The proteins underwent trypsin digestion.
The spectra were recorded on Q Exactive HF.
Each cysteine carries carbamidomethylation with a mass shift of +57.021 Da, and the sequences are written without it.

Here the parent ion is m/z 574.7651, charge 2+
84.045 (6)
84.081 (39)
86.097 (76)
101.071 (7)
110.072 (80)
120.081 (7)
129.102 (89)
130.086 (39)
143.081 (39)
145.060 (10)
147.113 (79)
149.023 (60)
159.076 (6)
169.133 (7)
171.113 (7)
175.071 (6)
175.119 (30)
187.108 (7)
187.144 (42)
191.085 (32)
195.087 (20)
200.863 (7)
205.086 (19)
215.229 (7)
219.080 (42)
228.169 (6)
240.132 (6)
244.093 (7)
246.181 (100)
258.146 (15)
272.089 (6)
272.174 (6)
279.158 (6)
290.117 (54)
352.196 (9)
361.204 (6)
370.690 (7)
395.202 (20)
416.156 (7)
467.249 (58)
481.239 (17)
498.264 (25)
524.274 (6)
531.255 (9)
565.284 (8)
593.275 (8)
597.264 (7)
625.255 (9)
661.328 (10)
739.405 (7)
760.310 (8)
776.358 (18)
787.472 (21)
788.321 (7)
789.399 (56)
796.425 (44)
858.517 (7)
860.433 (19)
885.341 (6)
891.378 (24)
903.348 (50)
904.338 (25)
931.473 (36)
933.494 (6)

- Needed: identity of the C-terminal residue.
  Lysine, written K.

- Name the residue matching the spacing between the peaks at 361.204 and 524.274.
  The spacing of 163.070 matches tyrosine (Y), whose residue mass is 163.063.

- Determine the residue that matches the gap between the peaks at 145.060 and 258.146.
  The gap amounts to 113.086; the matching residue is leucine or isoleucine (L/I) at residue mass 113.084.

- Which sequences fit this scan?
  1. SGLDDHYDVK 99%

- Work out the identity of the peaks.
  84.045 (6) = ?
84.081 (39) = imm(K-NH3)
86.097 (76) = imm(L/I)
101.071 (7) = ?
110.072 (80) = imm(H)
120.081 (7) = ?
129.102 (89) = y1-H2O
130.086 (39) = y1-NH3
143.081 (39) = ?
145.060 (10) = b2
147.113 (79) = y1
149.023 (60) = ?
159.076 (6) = ?
169.133 (7) = ?
171.113 (7) = ?
175.071 (6) = ?
175.119 (30) = ?
187.108 (7) = ?
187.144 (42) = ?
191.085 (32) = ?
195.087 (20) = ?
200.863 (7) = ?
205.086 (19) = ?
215.229 (7) = ?
219.080 (42) = ?
228.169 (6) = y2-H2O
240.132 (6) = b3-H2O
244.093 (7) = ?
246.181 (100) = y2
258.146 (15) = b3
272.089 (6) = ?
272.174 (6) = ?
279.158 (6) = ?
290.117 (54) = ?
352.196 (9) = ?
361.204 (6) = y3
370.690 (7) = ?
395.202 (20) = ?
416.156 (7) = int DHY
467.249 (58) = ?
481.239 (17) = ?
498.264 (25) = ?
524.274 (6) = y4
531.255 (9) = y9^2+
565.284 (8) = ?
593.275 (8) = ?
597.264 (7) = a6
625.255 (9) = b6
661.328 (10) = y5
739.405 (7) = ?
760.310 (8) = ?
776.358 (18) = y6
787.472 (21) = ?
788.321 (7) = b7
789.399 (56) = ?
796.425 (44) = ?
858.517 (7) = ?
860.433 (19) = ?
885.341 (6) = b8-H2O
891.378 (24) = y7
903.348 (50) = b8
904.338 (25) = ?
931.473 (36) = ?
933.494 (6) = ?

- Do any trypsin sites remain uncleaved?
  None were missed.

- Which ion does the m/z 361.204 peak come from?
  m/z 361.204 = y3; the last 3 residues (DVK), charge 1+.

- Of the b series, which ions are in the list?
  b2, b3, b6, b7 and b8.

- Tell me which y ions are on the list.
  y1, y2, y3, y4, y5, y6, y7 and y9.